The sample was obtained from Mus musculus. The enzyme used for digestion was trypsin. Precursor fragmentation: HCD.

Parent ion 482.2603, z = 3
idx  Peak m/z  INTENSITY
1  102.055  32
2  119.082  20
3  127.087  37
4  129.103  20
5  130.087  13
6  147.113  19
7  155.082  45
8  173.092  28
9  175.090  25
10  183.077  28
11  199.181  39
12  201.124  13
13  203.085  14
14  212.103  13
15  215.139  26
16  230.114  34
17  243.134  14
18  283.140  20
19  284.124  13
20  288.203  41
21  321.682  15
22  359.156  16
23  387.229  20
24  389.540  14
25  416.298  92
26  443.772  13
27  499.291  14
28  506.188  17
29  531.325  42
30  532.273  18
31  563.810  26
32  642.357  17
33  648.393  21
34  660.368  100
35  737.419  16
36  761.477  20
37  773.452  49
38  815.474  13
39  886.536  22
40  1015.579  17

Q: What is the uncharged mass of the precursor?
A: With 1.00728 as the proton mass, (m/z − 1.00728) × 3 = 1443.759 Da.

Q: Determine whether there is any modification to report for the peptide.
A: No modifications to list.

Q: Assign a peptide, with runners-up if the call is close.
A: EATQELIEDLRK (high, 99%)

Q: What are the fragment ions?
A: 147.11 y1+ | 416.30 y3+ | 531.33 y4+ | 660.37 y5+ | 773.45 y6+ | 387.23 y6++ | 886.54 y7+ | 443.77 y7++ | 1015.58 y8+ | 129.10 y1-H2O+ | 130.09 y1-NH3+ | 642.36 y5-H2O+ | 321.68 y5-H2O++ | 499.29 y8-H2O++ | 563.81 y9-NH3++ | 183.08 b2-H2O+ | 284.12 b3-H2O+ | 102.06 a1+ | 173.09 a2+ | 212.10 internal TQ-H2O | 215.14 internal EL-CO | 230.11 internal TQ | 243.13 internal EL | 359.16 internal TQE

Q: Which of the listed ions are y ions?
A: y1, y3, y4, y5, y6, y7 and y8.

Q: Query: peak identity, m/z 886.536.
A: The ion y7+ gives the peak at m/z 886.536; it corresponds to the last 7 residues (LIEDLRK), charge 1+.

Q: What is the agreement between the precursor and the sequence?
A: Compared with the calculated m/z (482.2596), the error amounts to +1.5 ppm.

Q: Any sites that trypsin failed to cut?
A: Missed cleavages: 1; C-terminal to R11.